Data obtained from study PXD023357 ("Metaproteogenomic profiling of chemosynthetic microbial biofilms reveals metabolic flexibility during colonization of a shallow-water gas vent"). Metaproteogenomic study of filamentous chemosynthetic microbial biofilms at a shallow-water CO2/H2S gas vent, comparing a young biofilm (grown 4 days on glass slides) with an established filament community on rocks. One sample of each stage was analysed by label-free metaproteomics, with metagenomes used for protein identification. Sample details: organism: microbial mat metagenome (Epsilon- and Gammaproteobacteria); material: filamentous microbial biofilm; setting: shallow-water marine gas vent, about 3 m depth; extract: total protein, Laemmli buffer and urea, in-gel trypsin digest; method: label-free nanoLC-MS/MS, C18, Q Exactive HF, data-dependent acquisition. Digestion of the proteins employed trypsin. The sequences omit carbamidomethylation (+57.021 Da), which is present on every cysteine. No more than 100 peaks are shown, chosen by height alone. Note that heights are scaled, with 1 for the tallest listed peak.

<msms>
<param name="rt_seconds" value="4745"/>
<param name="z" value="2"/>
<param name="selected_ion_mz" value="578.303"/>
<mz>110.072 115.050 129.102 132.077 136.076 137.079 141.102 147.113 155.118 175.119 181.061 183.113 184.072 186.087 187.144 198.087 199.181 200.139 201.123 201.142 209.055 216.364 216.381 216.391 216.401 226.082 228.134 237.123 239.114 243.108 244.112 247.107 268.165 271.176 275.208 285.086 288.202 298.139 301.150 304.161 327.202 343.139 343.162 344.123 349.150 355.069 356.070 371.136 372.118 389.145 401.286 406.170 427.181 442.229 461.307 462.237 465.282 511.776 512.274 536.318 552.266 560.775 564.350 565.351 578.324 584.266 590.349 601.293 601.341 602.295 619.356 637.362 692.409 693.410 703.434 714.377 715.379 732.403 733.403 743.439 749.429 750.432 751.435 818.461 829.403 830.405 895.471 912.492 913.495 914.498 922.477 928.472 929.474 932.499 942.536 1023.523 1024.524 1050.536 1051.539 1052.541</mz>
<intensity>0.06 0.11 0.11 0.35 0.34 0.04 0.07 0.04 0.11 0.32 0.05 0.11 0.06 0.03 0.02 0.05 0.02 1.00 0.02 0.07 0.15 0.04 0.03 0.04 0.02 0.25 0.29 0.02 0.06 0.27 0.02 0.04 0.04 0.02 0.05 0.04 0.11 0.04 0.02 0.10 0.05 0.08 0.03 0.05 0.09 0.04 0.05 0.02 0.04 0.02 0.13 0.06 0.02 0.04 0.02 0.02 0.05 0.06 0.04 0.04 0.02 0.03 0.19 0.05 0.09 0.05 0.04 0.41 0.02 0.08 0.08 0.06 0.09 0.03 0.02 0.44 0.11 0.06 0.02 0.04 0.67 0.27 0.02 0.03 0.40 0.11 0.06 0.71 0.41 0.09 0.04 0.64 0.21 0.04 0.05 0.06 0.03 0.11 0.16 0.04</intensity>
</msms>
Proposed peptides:
* NIVDLPAEER (prob. 95%)
PTMs: none
Elemental formula: C49H82N14O18
Calculated monoisotopic mass: 1154.5932 Da
Matched intensity: 38%
Precursor neutral mass: 1154.591 Da
Peptide ends: one end was not made by the enzyme
Ion assignments:
y1 175.12
y2 304.16
y5 601.29
y5++ 301.15
y6 714.38
y7 829.40
y8 928.47
b2 228.13
b3 327.20
b4 442.23
y5-NH3 584.27
a2 200.14
int. PAE 298.14
int. PAEE 427.18
a2 M+1 201.14
y5 M+1 602.30
y6 M+1 715.38
y7 M+1 830.41
y8 M+1 929.47
Looks chimeric with: NQYGQYLIR (2+), giving b2 243.11, y2 288.20, y3 401.29, b3 406.17, y4 564.35, y5 692.41, y6 749.43, y7 912.49